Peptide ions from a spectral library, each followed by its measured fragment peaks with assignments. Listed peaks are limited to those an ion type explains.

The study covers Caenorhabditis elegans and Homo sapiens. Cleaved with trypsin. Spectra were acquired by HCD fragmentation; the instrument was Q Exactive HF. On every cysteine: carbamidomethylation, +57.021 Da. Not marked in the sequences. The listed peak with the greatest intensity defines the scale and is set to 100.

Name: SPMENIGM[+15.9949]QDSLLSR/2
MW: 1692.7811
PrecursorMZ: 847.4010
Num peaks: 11
157.097 52 a_2
175.119 100 y_1
185.092 54 b_2
262.152 42 y_2
445.177 26 b_4
559.217 25 b_5
575.353 40 y_5
818.436 31 y_7
958.500 100 y_9-CH4SO
1022.497 55 y_9
1071.578 26 y_10-CH4SO
Probability correct: 99%

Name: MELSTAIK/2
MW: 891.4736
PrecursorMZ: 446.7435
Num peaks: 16
74.061 4 imm. T
84.045 6 imm. E-H2O
84.081 18 imm. K-NH3
86.097 100 imm. L/I
102.056 6 imm. E
104.053 23 imm. M
129.102 20 y_1-H2O
130.087 13 y_1-NH3
147.113 23 y_1
233.095 13 a_2
260.197 6 y_2
261.091 8 b_2
373.209 5 internal-LSTA
519.314 5 y_5
632.399 6 y_6
761.445 4 y_7
Probability correct: 98%

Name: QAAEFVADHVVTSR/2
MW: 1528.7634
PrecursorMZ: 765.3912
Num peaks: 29
110.072 46 imm. H
120.081 37 imm. F
172.108 33 a_2
175.119 55 y_1
182.093 25 b_2-H2O
200.103 44 b_2
201.087 39 internal-AE
254.114 31 b_3-NH3
271.141 39 b_3
363.199 26 y_3
382.172 24 b_4-H2O
383.154 48 b_4-NH3
400.182 19 b_4
462.265 30 y_4
492.273 15 y_9²⁺
529.241 19 b_5-H2O
530.224 23 b_5-NH3
561.335 14 y_5
565.797 29 y_10²⁺
665.851 16 y_12²⁺
698.398 85 y_6
756.393 42 prec-H2O²⁺
756.878 32 prec-NH3²⁺
813.424 39 y_7
884.460 100 y_8
983.529 69 y_9
1130.586 60 y_10
1259.637 31 y_11
1330.667 45 y_12
Probability correct: 99%

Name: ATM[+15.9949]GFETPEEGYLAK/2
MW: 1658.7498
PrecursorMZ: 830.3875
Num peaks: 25
120.081 44 imm. F
129.103 39 y_1-H2O
130.087 25 y_1-NH3
136.076 34 imm. Y
147.113 46 y_1
173.092 16 b_2
201.124 14 y_2-NH3
218.151 27 y_2
302.116 15 b_3-H2O
331.234 24 y_3
352.132 26 internal-M[+15.9949]GF
356.145 17 internal-PEE
413.166 14 internal-PEEG
494.299 12 y_4
506.207 13 b_5-H2O
551.322 27 y_5
576.231 13 internal-PEEGY
680.365 24 y_6
689.320 14 internal-PEEGYL
906.458 100 y_8
1007.514 54 y_9
1118.538 18 y_10-H2O
1136.553 40 y_10
1283.612 18 y_11
1340.640 36 y_12
Probability correct: 99%

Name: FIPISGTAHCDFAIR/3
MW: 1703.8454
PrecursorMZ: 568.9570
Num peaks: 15
120.081 100 imm. F
175.120 35 y_1
233.165 41 a_2
261.160 8 b_2
358.212 8 b_3
459.718 15 y_7²⁺
506.307 10 y_4
574.265 9 y_10²⁺
617.786 43 y_11²⁺
674.327 13 y_12²⁺
722.853 8 y_13²⁺
781.365 18 y_6
918.431 10 y_7
989.472 7 y_8
1234.569 15 y_11
Probability correct: 99%

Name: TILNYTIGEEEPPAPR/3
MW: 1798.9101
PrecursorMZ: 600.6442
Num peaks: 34
136.076 9 imm. Y
159.076 5 internal-GE-CO
169.098 3 internal-PA
175.120 7 y_1
187.072 12 internal-GE
187.144 43 a_2
215.139 18 b_2
220.635 10 y_4²⁺
228.134 11 internal-LN
231.097 3 internal-EE-CO
241.082 8 internal-EE-H2O
255.145 9 y_2-NH3
259.094 7 internal-EE
266.150 6 internal-PPA
269.161 45 y_5²⁺
272.172 12 y_2
298.104 2 internal-GEE-H2O
316.116 6 internal-GEE
328.225 3 b_3
341.220 3 internal-ILN
343.210 4 y_3
361.151 11 internal-NYT-H2O
379.161 3 internal-NYT
440.262 51 y_4
537.315 100 y_5
587.323 2 b_5-H2O
605.333 3 b_5
648.345 3 y_6-H2O
666.358 5 y_6
688.369 5 b_6-H2O
706.379 3 b_6
795.393 8 y_7
981.466 14 y_9
1094.543 3 y_10
Probability correct: 99%